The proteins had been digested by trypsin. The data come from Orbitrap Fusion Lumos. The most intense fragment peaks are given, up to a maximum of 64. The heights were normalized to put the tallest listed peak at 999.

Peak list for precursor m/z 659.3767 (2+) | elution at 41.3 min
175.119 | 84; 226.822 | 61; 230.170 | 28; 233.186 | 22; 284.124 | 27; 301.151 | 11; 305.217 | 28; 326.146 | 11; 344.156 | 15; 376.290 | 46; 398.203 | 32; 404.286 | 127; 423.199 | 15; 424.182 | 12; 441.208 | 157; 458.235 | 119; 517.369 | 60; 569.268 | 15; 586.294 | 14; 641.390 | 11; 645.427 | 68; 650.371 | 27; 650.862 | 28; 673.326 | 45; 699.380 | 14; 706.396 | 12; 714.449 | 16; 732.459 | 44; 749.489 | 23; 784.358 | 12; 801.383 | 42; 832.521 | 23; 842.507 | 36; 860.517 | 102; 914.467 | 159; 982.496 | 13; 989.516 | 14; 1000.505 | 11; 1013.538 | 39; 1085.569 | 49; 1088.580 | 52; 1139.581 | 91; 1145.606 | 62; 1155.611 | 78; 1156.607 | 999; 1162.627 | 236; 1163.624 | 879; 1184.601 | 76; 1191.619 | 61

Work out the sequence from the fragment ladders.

The precursor has m/z 659.3767 and charge 2+, which gives a neutral mass of 1316.739 Da.

Beginning at water plus a proton (19.018), read the y ions from the C-terminus:
y1 175.119: +156.101 = R
y? 458.235: +283.116 = perhaps P + W (order unknown)
y? 586.294: +128.059 = Q
y? 673.326: +87.032 = S
y? 801.383: +128.057 = Q
y? 914.467: +113.084 = L/I
How far from the last y ion to MH+? 403.28 = V with the terminal +304.21

b ladder, read from the N-terminal end, beginning with a proton (1.007):
b1 404.286: +403.279 = V with the terminal +304.21
b2 517.369: +113.083 = L/I
b3 645.427: +128.058 = Q
b4 732.459: +87.032 = S
b5 860.517: +128.058 = Q

Result: (+304.21)-VLQSQ[283.116]R, incomplete where a mass is shown. Mass does not tell L from I, so L stands for either.

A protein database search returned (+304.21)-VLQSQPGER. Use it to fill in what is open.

283.116 = PGE (calculated 283.117)
The whole peptide comes to 1316.737 Da, against 1316.739 measured.

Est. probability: 0.99
Peaks accounted for:
y8+: 914.467
y4-NH3+: 441.208
b1+: 404.286
y4+: 458.235
b5+: 860.517
y1+: 175.119
b3+: 645.427
b2+: 517.369
a1+: 376.290
y6+: 673.326
b4+: 732.459
y7+: 801.383
b5-H2O+: 842.507
p-NH3++: 650.862
tag ion: 305.217
int(PGE): 284.124
p-H2O++: 650.371
a5+: 832.521
b4-H2O+: 714.449
y3-NH3+: 344.156
y5-NH3+: 569.268
y5+: 586.294
y7-NH3+: 784.358